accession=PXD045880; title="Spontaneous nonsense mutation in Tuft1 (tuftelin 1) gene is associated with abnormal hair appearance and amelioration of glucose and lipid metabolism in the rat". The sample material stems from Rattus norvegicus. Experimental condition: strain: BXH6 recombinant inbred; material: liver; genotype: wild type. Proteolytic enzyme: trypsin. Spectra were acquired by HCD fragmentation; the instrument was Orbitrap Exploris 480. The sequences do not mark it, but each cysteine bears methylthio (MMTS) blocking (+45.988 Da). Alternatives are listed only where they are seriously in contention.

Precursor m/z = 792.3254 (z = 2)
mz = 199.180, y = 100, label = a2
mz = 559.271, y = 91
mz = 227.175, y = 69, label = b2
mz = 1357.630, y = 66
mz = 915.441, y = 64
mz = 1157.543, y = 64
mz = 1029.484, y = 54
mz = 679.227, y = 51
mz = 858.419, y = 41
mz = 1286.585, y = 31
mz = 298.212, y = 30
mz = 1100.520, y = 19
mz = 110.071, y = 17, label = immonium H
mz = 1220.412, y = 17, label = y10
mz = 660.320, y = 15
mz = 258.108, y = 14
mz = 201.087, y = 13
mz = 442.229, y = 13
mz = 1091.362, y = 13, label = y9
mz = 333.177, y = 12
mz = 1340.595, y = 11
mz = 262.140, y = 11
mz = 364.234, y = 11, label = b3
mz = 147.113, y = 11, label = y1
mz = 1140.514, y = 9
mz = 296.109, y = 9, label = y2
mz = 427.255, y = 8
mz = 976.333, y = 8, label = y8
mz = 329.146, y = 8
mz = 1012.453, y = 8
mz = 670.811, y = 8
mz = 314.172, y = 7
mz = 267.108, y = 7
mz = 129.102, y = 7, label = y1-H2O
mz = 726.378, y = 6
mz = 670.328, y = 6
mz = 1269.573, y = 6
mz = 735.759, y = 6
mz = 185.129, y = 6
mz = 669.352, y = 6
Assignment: IIHEDGYSEDECK
Confidence: 99%
Mods: only the fixed ones
Chemical formula: C65H98N16O26S2
Mass error: +5.2 ppm
Explained intensity: 27%
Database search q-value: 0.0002
Source protein: Guanine nucleotide-binding protein G(i) subunit alpha-3 (Gnai3, P08753)
Position in protein: 55-67
Protein's organism: Rattus norvegicus
Precursor neutral mass: 1582.636 Da
Order not fixed by the main ion series: G6-E11
Another precursor seems to contribute: IIAEGANGPTTPEADK, charge 2, m/z 792.40; its peaks: 262.140 is y2; 298.212 is b3; 333.177 is y3; 427.255 is b4; 559.271 is y5; 660.320 is y6; 669.352 is b7; 726.378 is b8; 858.419 is y8; 915.441 is y9; 1029.484 is y10; 1100.520 is y11; 1157.543 is y12; 1286.585 is y13; 1357.630 is y14